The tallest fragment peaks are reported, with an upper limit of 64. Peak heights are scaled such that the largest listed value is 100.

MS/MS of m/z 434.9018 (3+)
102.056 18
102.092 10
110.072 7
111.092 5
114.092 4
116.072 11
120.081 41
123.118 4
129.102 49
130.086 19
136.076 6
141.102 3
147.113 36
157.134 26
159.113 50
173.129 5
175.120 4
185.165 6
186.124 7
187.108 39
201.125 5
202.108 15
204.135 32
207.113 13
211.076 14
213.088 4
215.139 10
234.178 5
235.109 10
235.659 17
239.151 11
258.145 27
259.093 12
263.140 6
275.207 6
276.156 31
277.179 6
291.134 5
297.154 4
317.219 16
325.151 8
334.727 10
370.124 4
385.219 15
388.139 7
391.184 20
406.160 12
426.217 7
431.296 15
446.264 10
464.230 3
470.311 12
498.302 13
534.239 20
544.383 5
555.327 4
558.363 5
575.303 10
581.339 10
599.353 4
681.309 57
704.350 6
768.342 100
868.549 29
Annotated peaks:
mz,ion
147.113,y1 +K
204.135,y2 +G
317.219,y3 +L
159.113,y3++
446.264,y4 +E
575.303,y5 +E
704.350,y6 +E
385.219,b3 +VRD[+14.0157]
498.302,b4 +L
599.353,b5 +T
129.102,y1-H2O
130.086,y1-NH3
186.124,y2-H2O
187.108,y2-NH3
239.151,b2-NH3
120.081,b2-NH3++
581.339,b5-H2O
470.311,a4
370.124,int. EEE-H2O
388.139,int. EEE
102.056,immonium E
Assignment: VRD[+14.0157]LTEEELGK
Match probability: 80%
Alternatives: VR[+14.0157]DLTEEELGK (10%)
Protein: Small ribosomal subunit protein uS13 (rpsM, P20282)
Location: 45-55
Species: Bacillus subtilis

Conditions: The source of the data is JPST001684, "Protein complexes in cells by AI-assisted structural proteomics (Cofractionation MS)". Taxon: Bacillus subtilis subsp. subtilis str. 168. Sample conditions: strain: 168. The digest was prepared with trypsin. Instrument | Q Exactive.